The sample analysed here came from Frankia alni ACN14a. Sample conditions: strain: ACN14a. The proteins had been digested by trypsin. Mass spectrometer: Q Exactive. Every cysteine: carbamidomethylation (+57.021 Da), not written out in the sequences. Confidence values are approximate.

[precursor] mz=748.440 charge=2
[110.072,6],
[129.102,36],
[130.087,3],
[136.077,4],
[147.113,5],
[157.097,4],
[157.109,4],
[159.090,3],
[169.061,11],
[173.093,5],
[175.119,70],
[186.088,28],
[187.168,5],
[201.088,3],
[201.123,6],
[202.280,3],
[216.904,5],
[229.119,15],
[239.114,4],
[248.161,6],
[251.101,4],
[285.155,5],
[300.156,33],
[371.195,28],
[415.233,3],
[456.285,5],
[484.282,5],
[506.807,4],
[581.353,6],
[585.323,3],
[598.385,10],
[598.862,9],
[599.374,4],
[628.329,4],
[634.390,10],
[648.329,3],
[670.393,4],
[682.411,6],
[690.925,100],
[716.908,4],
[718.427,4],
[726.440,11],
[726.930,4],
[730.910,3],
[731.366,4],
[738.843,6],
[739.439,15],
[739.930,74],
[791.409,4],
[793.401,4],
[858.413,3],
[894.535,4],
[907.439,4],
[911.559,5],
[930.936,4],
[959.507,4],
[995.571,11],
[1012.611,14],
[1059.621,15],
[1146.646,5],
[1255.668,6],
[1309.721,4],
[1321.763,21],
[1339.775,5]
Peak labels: y1 +R (175.119) | y5 (598.385) | y8 +GQK (911.559) | y8 2+ (456.285) | y9 +T (1012.611) | y9 2+ (506.807) | y11 2+ +AI (598.862) | y12 2+ +A (634.390) | y13 2+ +L (690.925) | b2 +DL (229.119) | b3 +A (300.156) | b4 +A (371.195) | b5 +I (484.282) | b6 +T (585.323) | b10 (995.571) | b13 +AVR (1321.763) | y1-H2O (157.109) | y5-NH3 (581.353) | y8-NH3 (894.535) | y13-NH3 2+ (682.411) | a2 (201.123) | parent-H2O 2+ (739.439) | parent-NH3 2+ (739.930) | internal GQ (186.088) | internal TGQK (415.233)
Peptide call: DLAAITGQKPAVRR
Probability correct: 99%
Formula: C64H114N22O19 | Matched intensity: 69% | Cleavages seen: 9 of 13 | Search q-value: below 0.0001 | Neutral mass: 1494.865 Da